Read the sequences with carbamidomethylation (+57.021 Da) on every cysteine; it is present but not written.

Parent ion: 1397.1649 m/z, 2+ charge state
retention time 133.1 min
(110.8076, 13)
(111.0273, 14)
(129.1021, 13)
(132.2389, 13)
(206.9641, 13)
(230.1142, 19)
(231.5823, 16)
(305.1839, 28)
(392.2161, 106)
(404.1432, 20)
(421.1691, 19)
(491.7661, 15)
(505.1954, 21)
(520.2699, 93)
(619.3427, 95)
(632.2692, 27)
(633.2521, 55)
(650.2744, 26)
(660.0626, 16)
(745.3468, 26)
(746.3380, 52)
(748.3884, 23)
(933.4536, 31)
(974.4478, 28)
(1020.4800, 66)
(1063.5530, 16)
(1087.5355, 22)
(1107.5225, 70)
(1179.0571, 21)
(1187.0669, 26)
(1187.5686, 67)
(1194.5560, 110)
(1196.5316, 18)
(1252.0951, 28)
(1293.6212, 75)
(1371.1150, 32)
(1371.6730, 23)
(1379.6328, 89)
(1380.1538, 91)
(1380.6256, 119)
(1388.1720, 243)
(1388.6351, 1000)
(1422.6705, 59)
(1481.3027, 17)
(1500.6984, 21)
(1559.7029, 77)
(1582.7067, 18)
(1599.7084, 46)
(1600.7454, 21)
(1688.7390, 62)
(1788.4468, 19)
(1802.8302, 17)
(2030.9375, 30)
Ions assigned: y3 +SAK 305.1839; y4 +S 392.2161; y5 +Q 520.2699; y6 +V 619.3427; y7 +E 748.3884; y9 +GQ 933.4536; y10 +S 1020.4800; y11 +S 1107.5225; y12 +S 1194.5560; y13 +V 1293.6212; y14 +E 1422.6705; y15 +H 1559.7029; y16 +E 1688.7390; y19 +TQI 2030.9375; y22^2 +TQI 1187.0669; b3 +QYE 421.1691; b5 +TQ 650.2744; b11 1371.6730; b12 +E 1500.6984; y1-H2O 129.1021; b3-NH3 404.1432; b4-NH3 505.1954; b5-H2O 632.2692; b5-NH3 633.2521; b6-H2O 745.3468; b6-NH3 746.3380; b8-H2O 974.4478; b9-H2O 1087.5355; b13-NH3 1582.7067; p-H2O^2 1388.1720; p-NH3^2 1388.6351; internal-TQ 230.1142; y22^2 isotope 1187.5686
Leading candidate: QYETQITQIEHEVSSSGQEVQSSAK
Estimated probability: 99%
Other contenders: -
Modified residues: none | Monoisotopic mass: 2792.3101 Da | Precursor mass error: +1.9 ppm | Backbone bonds with an ion: 16 of 24 | From protein: Keratin, type I cytoskeletal 9 (KRT9, P35527) | Location: 344-368 | Protein's organism: Homo sapiens | Observed mass: 2792.315 Da | Residues the ladder does not order: Q1-E3, T4-Q5, T7-I9, G17-Q18, S23-K25

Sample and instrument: The biological source of the sample is Homo sapiens. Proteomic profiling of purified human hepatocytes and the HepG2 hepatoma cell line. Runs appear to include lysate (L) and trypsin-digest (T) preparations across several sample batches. Recorded for this sample: method: Q Exactive, LC-MS/MS. Peptide fragmentation: HCD.